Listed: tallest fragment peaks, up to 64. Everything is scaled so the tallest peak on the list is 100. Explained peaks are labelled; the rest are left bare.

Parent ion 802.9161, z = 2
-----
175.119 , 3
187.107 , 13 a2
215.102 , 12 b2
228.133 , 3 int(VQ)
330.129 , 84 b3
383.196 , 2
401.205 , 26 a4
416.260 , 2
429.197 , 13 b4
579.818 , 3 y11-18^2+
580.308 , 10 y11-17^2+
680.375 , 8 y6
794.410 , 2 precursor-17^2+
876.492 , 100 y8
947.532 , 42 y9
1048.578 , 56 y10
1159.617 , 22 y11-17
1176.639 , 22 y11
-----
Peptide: VDDVQTAPVHELGPK
Assignment confidence: 99%
Mods: none; Formula: C70H113N19O24; Calculated mass: 1603.8206 Da; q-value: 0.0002; Protein match: Diaminopimelate epimerase (dapF, Q88CF3); Species: Pseudomonas putida; Order not shown by the fragments: V1-D2, P8-V9, H10-K15

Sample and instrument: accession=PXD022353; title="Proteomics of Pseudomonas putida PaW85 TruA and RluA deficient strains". Taxon: Pseudomonas putida KT2440. Experimental condition: strain: PaW85 (KT2440 isogenic); material: whole cells; genotype: wild type; medium: M9 glucose + casamino acids; time: mid-log phase. The proteins underwent trypsin digestion. Instrument = LTQ Orbitrap XL.